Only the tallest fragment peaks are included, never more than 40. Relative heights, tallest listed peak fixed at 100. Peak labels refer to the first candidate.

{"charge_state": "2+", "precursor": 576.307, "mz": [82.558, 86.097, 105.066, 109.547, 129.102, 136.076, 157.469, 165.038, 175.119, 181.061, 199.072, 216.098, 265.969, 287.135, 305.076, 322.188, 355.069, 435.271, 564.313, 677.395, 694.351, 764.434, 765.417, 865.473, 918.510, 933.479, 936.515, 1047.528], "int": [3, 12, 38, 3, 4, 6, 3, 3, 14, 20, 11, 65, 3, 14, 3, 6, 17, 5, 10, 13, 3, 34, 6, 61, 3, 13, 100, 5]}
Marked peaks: y1 +R (175.119) | y2 +F (322.188) | y3 +I (435.271) | y4 +E (564.313) | y5 +L (677.395) | y6 +S (764.434) | y7 +T (865.473) | y8 +A (936.515) | b2 +SQ (216.098) | b3 +A (287.135) | y8-H2O (918.510) | b2-NH3 (199.072) | imm L/I (86.097)
Top candidate: SQATSLEIFR, probability 99%
Bonds covered: 8 of 9
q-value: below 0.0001
From protein: Eukaryotic translation initiation factor 3 subunit B (PRT1, A0A2J8DTU9)
Neutral mass: 1150.599 Da
Residues whose order the peaks leave open: S1-Q2

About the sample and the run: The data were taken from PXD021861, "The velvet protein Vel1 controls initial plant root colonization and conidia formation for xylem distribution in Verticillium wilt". The sample was prepared from Verticillium dahliae JR2. Sample conditions: strain: JR2; material: mycelium; medium: potato dextrose medium; time: 72 h growth; extract: GFP-Trap affinity pull-down. Proteins were subjected to digestion with trypsin. Acquisition instrument: Q Exactive HF. The peak lists were processed by MaxQuant, which moves fragments of known charge to their 1+ m/z.